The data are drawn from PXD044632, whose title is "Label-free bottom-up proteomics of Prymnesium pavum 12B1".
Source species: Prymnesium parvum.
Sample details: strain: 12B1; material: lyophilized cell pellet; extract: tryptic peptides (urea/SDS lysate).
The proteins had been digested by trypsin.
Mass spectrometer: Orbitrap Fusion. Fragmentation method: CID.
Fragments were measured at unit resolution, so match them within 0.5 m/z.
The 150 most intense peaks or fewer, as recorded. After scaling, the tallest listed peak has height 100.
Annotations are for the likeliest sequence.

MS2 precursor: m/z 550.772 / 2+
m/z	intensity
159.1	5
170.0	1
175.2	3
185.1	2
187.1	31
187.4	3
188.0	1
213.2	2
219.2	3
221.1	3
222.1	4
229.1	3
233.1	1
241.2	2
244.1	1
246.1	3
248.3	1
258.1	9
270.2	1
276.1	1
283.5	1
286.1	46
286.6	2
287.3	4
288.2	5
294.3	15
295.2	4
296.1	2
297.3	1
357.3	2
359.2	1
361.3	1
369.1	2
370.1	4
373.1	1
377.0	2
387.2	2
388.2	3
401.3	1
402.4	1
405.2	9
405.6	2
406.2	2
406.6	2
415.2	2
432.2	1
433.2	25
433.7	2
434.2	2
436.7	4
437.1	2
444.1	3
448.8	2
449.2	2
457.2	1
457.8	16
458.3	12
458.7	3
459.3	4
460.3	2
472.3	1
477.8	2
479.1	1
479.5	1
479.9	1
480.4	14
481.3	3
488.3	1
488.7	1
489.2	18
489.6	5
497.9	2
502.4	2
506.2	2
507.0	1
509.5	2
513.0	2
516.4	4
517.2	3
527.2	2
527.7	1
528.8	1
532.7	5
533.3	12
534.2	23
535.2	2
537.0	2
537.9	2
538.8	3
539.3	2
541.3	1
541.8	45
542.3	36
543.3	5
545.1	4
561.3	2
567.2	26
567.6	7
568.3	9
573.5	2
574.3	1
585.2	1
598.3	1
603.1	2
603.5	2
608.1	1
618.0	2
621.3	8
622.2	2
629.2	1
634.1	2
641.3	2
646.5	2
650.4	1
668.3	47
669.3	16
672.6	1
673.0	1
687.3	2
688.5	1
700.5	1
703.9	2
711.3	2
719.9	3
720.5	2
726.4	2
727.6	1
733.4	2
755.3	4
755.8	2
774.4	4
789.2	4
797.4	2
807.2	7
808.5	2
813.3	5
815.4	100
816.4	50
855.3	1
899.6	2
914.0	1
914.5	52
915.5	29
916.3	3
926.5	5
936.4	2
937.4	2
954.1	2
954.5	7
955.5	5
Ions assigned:
ion	m/z
y2+ +FK	294.3
y3+ +W	480.4
y4+ +S	567.2
y5+ +T	668.3
y6+ +F	815.4
y7+ +V	914.5
y7++	457.8
b2+ +GE	187.1
b3+ +V	286.1
b4+ +F	433.2
b5+ +T	534.2
b6+ +S	621.3
b8+ +WF	954.5
b5-H2O+	516.4
b8-H2O+	936.4
a3+	258.1
a4+	405.2
p-H2O++	541.8
y3+ iso1	481.3
b5+ iso1	535.2
b6+ iso1	622.2
y5+ iso1	669.3
y6+ iso1	816.4
y7+ iso1	915.5
b8+ iso1	955.5
Peptide: GEVFTSWFK - 99%
PTMs: none
Chemical formula: C54H73N11O14
Theoretical neutral mass: 1099.5338 Da
Intensity explained: 62%